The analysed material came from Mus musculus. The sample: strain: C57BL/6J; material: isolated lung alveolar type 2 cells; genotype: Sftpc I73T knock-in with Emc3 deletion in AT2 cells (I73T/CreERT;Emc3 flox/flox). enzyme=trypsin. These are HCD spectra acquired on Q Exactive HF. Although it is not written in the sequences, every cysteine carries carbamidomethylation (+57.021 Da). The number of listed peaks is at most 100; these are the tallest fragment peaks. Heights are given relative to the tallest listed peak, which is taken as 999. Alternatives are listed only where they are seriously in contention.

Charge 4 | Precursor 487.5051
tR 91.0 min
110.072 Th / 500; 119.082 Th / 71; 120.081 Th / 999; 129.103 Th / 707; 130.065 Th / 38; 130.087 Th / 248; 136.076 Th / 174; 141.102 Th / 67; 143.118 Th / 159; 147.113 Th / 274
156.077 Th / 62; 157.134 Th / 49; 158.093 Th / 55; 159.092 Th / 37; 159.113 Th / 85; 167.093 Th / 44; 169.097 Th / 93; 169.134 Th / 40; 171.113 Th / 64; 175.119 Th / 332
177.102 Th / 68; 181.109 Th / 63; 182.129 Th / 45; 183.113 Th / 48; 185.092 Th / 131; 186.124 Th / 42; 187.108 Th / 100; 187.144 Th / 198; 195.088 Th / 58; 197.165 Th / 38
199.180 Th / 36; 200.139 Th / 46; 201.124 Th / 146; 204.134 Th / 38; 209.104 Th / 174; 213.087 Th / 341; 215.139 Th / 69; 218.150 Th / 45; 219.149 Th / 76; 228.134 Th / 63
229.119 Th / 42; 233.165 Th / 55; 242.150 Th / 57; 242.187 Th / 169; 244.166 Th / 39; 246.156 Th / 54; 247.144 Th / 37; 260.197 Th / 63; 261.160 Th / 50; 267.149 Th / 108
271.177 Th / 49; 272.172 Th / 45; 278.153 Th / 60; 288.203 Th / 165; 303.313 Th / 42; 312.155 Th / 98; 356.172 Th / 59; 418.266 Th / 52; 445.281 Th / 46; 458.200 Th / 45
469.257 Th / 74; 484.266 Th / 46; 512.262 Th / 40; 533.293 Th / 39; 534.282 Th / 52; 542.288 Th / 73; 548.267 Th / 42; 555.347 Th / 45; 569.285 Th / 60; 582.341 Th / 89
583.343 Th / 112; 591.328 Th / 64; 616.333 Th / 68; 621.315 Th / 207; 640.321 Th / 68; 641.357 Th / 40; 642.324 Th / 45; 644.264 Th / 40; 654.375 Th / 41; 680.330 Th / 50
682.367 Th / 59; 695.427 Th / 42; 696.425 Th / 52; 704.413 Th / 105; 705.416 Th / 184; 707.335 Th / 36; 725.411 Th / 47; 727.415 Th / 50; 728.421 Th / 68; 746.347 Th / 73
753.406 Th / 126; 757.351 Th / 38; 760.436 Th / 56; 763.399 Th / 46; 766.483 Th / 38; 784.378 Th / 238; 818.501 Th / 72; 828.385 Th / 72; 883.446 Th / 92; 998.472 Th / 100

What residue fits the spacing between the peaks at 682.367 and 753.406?
Gap 71.039: alanine (A), residue mass 71.037.

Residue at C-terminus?
Arginine (R).

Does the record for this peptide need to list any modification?
Nope.

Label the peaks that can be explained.
175.119  y1
534.282  y4
621.315  y5
784.378  y6
883.446  y7
998.472  y8
548.267  y9(2+)
512.262  b5
569.285  b6
682.367  b7
753.406  b8
158.093  y1-NH3
177.102  a2
484.266  a5
654.375  a7
725.411  a8
242.150  GIA internal
312.155  VPD internal
110.072  immonium H
120.081  immonium F
136.076  immonium Y

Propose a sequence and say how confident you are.
GFGHIGIAVPDVYSACKR
Conf.: 99%
Competing matches: none
Further peaks fit a co-eluting peptide: HAFLILMK (2+), giving y1 147.113, b2 209.104, y2 278.153, b3 356.172, b4 469.257, b5 582.341, b6 695.427